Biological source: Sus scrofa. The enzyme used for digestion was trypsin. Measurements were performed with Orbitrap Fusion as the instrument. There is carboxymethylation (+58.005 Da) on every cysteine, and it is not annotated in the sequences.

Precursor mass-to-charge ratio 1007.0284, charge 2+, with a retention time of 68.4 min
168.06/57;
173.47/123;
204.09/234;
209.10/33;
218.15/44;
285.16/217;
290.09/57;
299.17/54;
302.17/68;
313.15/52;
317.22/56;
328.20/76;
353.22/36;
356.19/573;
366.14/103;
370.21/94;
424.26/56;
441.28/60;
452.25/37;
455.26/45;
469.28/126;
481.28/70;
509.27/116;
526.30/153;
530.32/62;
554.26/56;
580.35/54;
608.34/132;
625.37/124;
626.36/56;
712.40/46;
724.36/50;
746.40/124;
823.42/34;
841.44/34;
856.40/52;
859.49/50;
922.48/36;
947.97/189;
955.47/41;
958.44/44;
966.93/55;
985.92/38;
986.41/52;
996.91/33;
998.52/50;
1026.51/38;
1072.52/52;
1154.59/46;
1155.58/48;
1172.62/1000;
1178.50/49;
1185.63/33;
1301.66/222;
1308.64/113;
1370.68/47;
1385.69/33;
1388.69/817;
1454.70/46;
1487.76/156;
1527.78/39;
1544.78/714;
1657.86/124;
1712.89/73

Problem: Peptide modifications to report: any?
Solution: No modifications to list.

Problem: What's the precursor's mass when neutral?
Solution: 2012.042 Da. Working: subtract the proton mass 1.00728 from the m/z, then multiply by 2.

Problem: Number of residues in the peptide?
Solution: A total of 20 residues.

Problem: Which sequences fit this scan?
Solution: AVNAIGVSEPSEISENVVAK 99%

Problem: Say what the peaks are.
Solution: y2 (218.15) | b3 (285.16) | internal-NAI (299.17) | y3 (317.22) | a4 (328.20) | b4 (356.19) | a5 (441.28) | b5-NH3 (452.25) | b5 (469.28) | b6-NH3 (509.27) | b6 (526.30) | b7-NH3 (608.34) | b7 (625.37) | b8 (712.40) | y7 (746.40) | b9 (841.44) | y8 (859.49) | prec-NH3++ (998.52) | y11-NH3 (1155.58) | y11 (1172.62) | y12 (1301.66) | y13-H2O (1370.68) | y13 (1388.69) | y14 (1487.76) | y15 (1544.78) | y16 (1657.86)

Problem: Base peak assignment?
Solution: What appears at m/z 1172.62 is y11, namely the last 11 residues (PSEISENVVAK), charge 1+.

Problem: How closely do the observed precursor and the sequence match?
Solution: -0.2 ppm, based on a calculated m/z of 1007.0286.

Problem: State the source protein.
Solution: Titin (A0A480SN35), residues 9137 to 9156; it is shared, with other genes numbering 18.

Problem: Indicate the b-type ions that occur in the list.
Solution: b3, b4, b5, b6, b7, b8 and b9.